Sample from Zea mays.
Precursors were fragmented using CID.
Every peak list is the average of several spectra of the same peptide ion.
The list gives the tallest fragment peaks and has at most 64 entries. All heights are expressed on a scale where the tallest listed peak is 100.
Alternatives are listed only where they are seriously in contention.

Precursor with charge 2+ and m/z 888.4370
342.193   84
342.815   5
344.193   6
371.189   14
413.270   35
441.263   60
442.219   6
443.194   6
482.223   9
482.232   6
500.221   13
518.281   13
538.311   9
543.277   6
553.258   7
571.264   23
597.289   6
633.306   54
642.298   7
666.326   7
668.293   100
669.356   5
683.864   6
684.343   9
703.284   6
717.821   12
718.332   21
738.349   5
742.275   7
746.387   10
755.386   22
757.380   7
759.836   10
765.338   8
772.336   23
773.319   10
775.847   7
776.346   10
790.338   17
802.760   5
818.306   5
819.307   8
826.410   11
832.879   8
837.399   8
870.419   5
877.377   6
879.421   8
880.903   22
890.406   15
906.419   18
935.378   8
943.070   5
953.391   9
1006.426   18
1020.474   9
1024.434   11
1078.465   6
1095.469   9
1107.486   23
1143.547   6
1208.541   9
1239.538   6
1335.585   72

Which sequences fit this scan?
LIDVPMSNC(+57.02)IN(+0.98)SGINK
Match probability: 95%

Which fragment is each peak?
- y(5), 518.281
- y(6), 633.306
- y(7), 746.387
- y(8), 906.419
- y(9), 1020.474
- y(10), 1107.486
- y(12), 1335.585
- y(12)^2, 668.293
- y(13)^2, 717.821
- b(3), 342.193
- b(4), 441.263
- b(5), 538.311
- b(6), 669.356
- b(8), 870.419
- b(10), 1143.547
- a(4), 413.270
- prec-H2O^2, 879.421
- int(PMSNC(+57.02)I), 703.284

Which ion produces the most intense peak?
At m/z 668.293: y(12)^2, corresponding to the last 12 residues (PMSNCINSGINK), charge 2+.

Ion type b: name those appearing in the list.
b3, b4, b5, b6, b8 and b10.